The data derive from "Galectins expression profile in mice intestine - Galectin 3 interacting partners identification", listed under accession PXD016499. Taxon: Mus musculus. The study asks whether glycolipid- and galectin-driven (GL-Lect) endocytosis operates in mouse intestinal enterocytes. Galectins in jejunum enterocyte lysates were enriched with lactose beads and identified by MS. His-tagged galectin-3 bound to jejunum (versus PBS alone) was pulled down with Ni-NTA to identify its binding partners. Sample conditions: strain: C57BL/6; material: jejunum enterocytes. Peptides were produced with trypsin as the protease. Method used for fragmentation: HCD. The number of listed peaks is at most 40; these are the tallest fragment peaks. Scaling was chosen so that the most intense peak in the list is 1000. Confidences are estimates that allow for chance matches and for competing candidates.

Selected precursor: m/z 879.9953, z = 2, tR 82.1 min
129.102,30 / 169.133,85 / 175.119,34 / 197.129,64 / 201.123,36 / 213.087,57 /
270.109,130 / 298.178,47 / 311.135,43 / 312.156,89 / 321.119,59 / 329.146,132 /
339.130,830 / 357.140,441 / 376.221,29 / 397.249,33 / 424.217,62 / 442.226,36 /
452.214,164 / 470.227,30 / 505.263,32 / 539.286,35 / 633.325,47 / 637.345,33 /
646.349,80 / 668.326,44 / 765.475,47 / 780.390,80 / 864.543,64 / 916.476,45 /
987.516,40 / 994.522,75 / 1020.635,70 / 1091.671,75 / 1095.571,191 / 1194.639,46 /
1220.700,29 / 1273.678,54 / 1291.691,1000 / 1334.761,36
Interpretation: (+26.02)-LGDLNEAGVVHNLLIR - 0.85
Modifications: an acetaldehyde adduct on the N-terminus
Theoretical neutral mass: 1757.9788 Da
Share of listed intensity explained: 16%
Bonds covered: 9 of 15
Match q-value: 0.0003
Source protein: Unconventional myosin-VIIb (Myo7b, Q99MZ6)
Residues: 73-88
Precursor neutral mass: 1757.976 Da
Residues whose order the peaks leave open: L1-G2, G8-V9, H11-I15
Annotation:
129.102,30 (none) / 169.133,85 (a2) / 175.119,34 (y1) / 197.129,64 (b2) / 201.123,36 (none) / 213.087,57 (none) /
270.109,130 (none) / 298.178,47 (none) / 311.135,43 (none) / 312.156,89 (b3) / 321.119,59 (none) / 329.146,132 (none) /
339.130,830 (none) / 357.140,441 (none) / 376.221,29 (none) / 397.249,33 (none) / 424.217,62 (none) / 442.226,36 (none) /
452.214,164 (none) / 470.227,30 (none) / 505.263,32 (none) / 539.286,35 (b5) / 633.325,47 (none) / 637.345,33 (none) /
646.349,80 (none) / 668.326,44 (b6) / 765.475,47 (y6) / 780.390,80 (none) / 864.543,64 (y7) / 916.476,45 (none) /
987.516,40 (none) / 994.522,75 (b10) / 1020.635,70 (y9) / 1091.671,75 (y10) / 1095.571,191 (none) / 1194.639,46 (none) /
1220.700,29 (none) / 1273.678,54 (none) / 1291.691,1000 (none) / 1334.761,36 (y12)